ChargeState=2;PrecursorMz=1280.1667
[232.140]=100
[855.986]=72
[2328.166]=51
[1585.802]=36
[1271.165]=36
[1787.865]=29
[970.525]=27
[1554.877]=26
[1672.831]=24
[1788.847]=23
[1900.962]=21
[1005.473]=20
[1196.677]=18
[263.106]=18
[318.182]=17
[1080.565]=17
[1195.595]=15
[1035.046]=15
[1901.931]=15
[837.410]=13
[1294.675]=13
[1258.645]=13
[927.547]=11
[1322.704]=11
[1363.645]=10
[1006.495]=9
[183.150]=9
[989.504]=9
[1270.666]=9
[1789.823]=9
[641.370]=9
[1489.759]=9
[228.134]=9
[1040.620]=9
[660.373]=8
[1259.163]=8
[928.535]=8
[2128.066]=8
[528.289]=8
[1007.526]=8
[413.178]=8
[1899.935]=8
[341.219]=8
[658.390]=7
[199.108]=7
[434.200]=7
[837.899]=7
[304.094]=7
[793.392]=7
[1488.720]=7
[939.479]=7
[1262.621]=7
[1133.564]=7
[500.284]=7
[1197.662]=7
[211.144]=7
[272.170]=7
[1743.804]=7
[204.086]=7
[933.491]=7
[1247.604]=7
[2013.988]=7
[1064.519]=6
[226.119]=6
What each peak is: 232.14 y2, 434.20 y4, 660.37 y6, 1196.68 y11, 1554.88 y14, 855.99 y15 2+, 970.53 y18 2+, 1035.05 y19 2+, 1005.47 b9, 1363.65 b12, 837.41 b15 2+, 1899.94 b17, 2328.17 b21, 933.49 y17-NH3 2+, 1271.17 prec-H2O 2+
Call: LFTEEGGDRPNFPNVLILLSDGR - fairly confident
Modifications: none; Elemental formula: C114H179N31O36; Monoisotopic mass: 2558.3129 Da; Precursor error: +2.3 ppm; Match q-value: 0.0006
Probable second peptide in the scan: GFLINLIDSPGHVDFSSEVTAALR, 2+, precursor 1279.67. Ions: 318.18 b3, 658.39 b6, 1080.57 y10, 1195.60 y11, 1294.68 y12, 1585.80 y15, 1672.83 y16, 1787.87 y17, 2128.07 y20

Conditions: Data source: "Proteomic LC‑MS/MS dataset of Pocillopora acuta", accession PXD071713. The sample derives from Pocillopora acuta. The sample: material: whole larvae (pool of 10); time: stage 4 settler. Enzyme: trypsin. Recorded with HCD fragmentation (instrument: Q Exactive HF).